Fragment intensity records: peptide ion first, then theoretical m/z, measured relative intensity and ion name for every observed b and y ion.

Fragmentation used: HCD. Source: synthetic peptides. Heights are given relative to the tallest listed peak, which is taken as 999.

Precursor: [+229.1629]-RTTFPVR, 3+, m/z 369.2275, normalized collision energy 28
175.119 759 y1
186.124 190 y3^2
193.639 150 b1^2
244.163 60 b2^2
259.658 50 y4^2
274.187 80 y2
294.687 90 b3^2
368.221 739 b4^2
371.240 999 y3
416.748 539 b5^2
466.282 480 b6^2
518.309 190 y4
619.356 110 y5
720.404 50 y6
735.435 20 b4

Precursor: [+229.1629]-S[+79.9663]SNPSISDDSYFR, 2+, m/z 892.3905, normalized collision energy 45
175.119 839 y1
322.187 200 y2
397.169 80 b1
485.251 110 y3
572.283 999 y4
598.244 140 b3
687.310 380 y5
802.337 30 y6
889.369 70 y7
1002.453 40 y8
1089.485 20 y9
1186.537 70 y10

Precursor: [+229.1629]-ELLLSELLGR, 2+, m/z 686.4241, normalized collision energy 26
175.119 480 y1
232.140 170 y2
345.224 90 y3
359.213 879 b1
458.309 999 y4
472.297 509 b2
585.381 579 b3
587.351 100 y5
674.383 320 y6
698.465 340 b4
787.467 400 y7
914.540 669 b6
1013.635 430 y9
1027.624 340 b7
1140.708 200 b8

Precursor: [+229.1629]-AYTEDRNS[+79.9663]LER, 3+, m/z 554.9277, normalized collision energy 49
175.119 999 y1
301.207 569 b1
304.162 160 y2
417.246 110 y3
464.271 450 b2
483.248 90 b6^2
540.270 70 b7^2
565.318 190 b3
694.361 100 b4
809.388 140 b5
965.489 20 b6

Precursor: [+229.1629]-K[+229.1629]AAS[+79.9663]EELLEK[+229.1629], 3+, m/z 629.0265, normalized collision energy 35
294.218 120 b1^2
309.705 10 y3^2
329.736 180 b2^2
365.255 340 b3^2
366.247 20 y4^2
376.276 999 y1
448.754 30 b4^2
505.318 569 y2
577.797 180 b6^2
587.428 50 b1
618.402 509 y3
634.339 80 b7^2
690.881 70 b8^2
729.502 20 b3
731.486 220 y4
860.529 70 y5
989.572 80 y6

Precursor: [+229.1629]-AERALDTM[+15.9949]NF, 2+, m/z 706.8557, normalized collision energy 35
166.086 60 y1
280.129 80 y2
301.207 40 b1
385.740 50 b5^2
430.250 60 b2
443.253 999 b6^2
493.777 90 b7^2
567.295 40 b8^2
586.351 20 b3
624.316 40 b9^2
657.388 10 b4
770.472 20 b5
885.499 60 b6
986.547 20 b7